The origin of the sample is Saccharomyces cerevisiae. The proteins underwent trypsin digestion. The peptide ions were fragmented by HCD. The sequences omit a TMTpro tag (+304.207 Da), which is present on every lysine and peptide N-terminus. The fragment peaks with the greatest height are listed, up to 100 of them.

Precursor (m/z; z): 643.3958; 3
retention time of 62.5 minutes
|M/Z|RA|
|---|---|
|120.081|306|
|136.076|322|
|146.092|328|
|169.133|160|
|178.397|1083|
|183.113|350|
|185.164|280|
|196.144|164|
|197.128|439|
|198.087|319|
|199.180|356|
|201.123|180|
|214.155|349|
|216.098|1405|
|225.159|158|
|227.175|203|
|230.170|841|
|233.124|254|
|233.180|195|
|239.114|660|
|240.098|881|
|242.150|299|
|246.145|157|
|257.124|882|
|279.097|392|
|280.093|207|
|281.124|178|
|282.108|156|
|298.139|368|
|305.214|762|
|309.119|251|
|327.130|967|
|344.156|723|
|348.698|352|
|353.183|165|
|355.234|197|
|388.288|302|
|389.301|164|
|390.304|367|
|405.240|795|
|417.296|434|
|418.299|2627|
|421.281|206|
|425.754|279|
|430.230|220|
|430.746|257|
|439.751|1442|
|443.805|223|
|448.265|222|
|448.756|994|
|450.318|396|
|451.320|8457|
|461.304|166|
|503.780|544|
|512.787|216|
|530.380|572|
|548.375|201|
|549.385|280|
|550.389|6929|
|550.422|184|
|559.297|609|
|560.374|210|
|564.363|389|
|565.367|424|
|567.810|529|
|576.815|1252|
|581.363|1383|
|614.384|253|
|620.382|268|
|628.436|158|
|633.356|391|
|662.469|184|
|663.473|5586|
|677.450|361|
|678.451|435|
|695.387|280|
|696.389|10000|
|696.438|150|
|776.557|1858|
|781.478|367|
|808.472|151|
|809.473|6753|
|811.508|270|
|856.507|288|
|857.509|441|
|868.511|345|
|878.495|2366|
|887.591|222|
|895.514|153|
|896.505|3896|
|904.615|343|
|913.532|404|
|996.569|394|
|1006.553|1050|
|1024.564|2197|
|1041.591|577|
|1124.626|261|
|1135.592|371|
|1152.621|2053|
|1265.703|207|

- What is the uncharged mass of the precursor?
  Evaluating 3 × (m/z − 1.00728) gives 1927.166 Da.

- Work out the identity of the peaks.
  b3+ at 696.389; y1+ at 451.320; y2+ at 550.389; b4+ at 809.473; y3+ at 663.473; b5+ at 896.505; b1+ at 418.299; b5-H2O+ at 878.495; b6+ at 1024.564; b7+ at 1152.621; y4+ at 776.557; SQ internal at 216.098; b2+ at 581.363; b6-H2O+ at 1006.553; QQ internal at 257.124; intact tag at 305.214; SQQ internal at 344.156; a6+ at 996.569; YD internal at 279.097; b7-NH3+ at 1135.592; a1+ at 390.304; a4+ at 781.478; IL-CO internal at 199.180; LS-H2O internal at 183.113; QI-CO internal at 214.155; a5+ at 868.511; y5+ at 904.615; immonium Y at 136.076; SQ-H2O internal at 198.087; QI internal at 242.150; a7+ at 1124.626; y5-NH3+ at 887.591; b8+ at 1265.703; IL internal at 227.175; QIL internal at 355.234; LS internal at 201.123

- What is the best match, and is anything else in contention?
  - IYDLSQQILVK 0.99

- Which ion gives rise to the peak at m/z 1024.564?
  m/z 1024.564 = b6+; the first 6 residues (IYDLSQ), charge 1+.

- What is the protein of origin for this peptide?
  Ribosome biogenesis protein ERB1 (ERB1, Q04660), residues 664 to 674.